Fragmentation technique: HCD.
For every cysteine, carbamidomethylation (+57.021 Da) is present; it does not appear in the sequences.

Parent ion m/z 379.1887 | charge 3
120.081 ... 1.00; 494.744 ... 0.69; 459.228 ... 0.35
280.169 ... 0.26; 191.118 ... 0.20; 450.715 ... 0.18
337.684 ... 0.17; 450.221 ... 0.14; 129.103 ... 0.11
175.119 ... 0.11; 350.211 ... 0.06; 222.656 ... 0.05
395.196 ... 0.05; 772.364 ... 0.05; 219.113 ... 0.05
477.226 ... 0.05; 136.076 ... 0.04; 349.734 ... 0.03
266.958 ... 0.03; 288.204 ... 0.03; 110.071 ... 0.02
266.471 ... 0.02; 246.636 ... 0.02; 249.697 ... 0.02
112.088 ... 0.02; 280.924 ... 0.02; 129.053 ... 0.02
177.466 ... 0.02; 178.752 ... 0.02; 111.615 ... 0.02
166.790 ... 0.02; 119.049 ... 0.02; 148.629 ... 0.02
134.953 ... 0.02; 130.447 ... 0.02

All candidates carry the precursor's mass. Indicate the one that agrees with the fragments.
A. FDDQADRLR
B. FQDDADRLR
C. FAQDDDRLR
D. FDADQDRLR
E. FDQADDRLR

Answer: C
The matched b and y ions number 5 for A, 5 for B, 9 for C, 5 for D and 6 for E.

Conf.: 99%
Assigned peaks: {"immonium F": 120.081, "y8(2+)": 494.744, "y7(2+)": 459.228, "y4(2+)": 280.169, "a2": 191.118, "y7-NH3(2+)": 450.715, "y5(2+)": 337.684, "y7-H2O(2+)": 450.221, "y1": 175.119, "y3(2+)": 222.656, "y6(2+)": 395.196, "y6-NH3": 772.364, "b2": 219.113, "y2": 288.204, "immonium R-NH3": 112.088}